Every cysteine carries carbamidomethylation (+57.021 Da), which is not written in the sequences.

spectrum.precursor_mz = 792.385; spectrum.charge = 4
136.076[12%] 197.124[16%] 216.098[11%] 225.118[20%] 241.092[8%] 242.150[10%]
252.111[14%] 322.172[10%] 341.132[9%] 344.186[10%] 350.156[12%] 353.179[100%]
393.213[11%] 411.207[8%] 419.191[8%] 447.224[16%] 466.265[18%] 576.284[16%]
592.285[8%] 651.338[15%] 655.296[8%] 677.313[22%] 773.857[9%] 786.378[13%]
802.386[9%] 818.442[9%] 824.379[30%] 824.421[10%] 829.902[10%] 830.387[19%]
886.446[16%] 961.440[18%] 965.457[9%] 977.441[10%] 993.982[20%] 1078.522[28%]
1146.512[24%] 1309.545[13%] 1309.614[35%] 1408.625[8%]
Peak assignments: 447.22: y5, 576.28: y6 +E, 677.31: y7 +T, 824.38: y8 +F, 961.44: y9 +H, 1146.51: y11 +AN, 1309.61: y12 +Y, 655.30: y12++, 1408.63: y13 +V, 786.38: y14++ +Y, 965.46: y18++, 993.98: y19++ +G, 225.12: b2 +(pyro)-QL, 353.18: b3 +Q, 466.27: b4 +L, 651.34: b6 +QG, 197.12: a2, 216.10: internal NT, 242.15: internal LQ, 136.08: immonium Y
Best hit: (pyro)-QLQLQGGSGLNTGSALSYVYANHFTEAGGSR (confidence 0.90)
PTMs: cyclisation to pyroglutamate on the N-terminus
Neutral mass: 3165.511 Da
Stretches of unproven order: Q1-L2, Q5-G6, G7-T12, S14-S17, A21-N22, A27-R31

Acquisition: The biological material was derived from Homo sapiens. Digested with trypsin. Instrument of acquisition: TripleTOF 5600.